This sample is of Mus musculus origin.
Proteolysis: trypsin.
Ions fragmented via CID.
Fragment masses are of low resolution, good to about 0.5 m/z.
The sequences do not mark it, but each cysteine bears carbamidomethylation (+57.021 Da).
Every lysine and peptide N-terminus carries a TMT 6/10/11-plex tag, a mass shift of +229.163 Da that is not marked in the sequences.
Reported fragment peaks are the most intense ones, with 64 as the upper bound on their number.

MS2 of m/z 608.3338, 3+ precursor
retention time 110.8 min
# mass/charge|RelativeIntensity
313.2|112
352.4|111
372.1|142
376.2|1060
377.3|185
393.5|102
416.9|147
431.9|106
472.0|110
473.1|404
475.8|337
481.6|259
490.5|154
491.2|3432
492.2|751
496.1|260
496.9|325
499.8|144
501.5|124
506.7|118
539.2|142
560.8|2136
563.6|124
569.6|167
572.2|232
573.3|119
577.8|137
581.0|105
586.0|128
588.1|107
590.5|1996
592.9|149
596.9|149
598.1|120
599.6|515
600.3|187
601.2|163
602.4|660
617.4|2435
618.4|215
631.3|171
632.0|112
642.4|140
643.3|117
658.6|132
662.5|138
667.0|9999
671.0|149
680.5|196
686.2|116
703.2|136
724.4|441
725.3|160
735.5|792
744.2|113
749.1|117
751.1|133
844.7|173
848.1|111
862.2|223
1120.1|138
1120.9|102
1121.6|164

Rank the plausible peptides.
SMTAELEELVDK (99%)

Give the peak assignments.
376.2: y1, 491.2: y2, 590.5: y3, 481.6: y6(2+), 862.2: b6, 496.1: b7(2+), 560.8: b8(2+), 617.4: b9(2+), 667.0: b10(2+), 724.4: b11(2+), 473.1: y2-H2O, 572.2: y3-H2O, 377.3: y1 iso1, 492.2: y2 iso1